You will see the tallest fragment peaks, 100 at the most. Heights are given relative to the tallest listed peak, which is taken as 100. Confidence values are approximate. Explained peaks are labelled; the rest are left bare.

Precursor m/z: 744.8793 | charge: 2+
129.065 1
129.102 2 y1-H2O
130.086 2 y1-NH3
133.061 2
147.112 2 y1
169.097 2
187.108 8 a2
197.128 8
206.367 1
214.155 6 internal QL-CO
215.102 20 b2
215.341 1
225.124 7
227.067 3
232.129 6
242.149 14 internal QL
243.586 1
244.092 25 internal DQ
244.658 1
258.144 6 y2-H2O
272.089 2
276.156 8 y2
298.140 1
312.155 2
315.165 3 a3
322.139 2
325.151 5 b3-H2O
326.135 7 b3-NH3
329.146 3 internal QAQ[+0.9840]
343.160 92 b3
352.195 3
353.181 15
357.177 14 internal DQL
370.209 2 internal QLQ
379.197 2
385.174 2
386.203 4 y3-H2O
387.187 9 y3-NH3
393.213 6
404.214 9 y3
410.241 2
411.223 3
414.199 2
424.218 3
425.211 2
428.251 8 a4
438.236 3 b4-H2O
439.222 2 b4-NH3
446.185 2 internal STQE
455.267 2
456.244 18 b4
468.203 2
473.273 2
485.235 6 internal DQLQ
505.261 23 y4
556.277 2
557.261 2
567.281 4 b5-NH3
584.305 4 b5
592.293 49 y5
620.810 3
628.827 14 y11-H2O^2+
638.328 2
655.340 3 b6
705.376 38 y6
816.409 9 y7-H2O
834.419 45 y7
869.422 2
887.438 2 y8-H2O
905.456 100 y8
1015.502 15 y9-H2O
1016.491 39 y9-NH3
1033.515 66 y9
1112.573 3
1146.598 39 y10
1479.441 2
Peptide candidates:
#1 VDQLQAQ[+0.9840]LSTQEK	confident, 99%
Molecular formula: C62H105N17O25
Share of listed intensity explained: 88%
Bond coverage: 11 of 12
Source protein: Calcium-binding and coiled-coil domain-containing protein 2 (CALCOCO2, Q13137)
Organism: Homo sapiens
Precursor neutral mass: 1487.744 Da
Residues the ladder does not order: V1-D2

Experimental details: The material is from Homo sapiens. The digestion used trypsin. Fragmentation: HCD.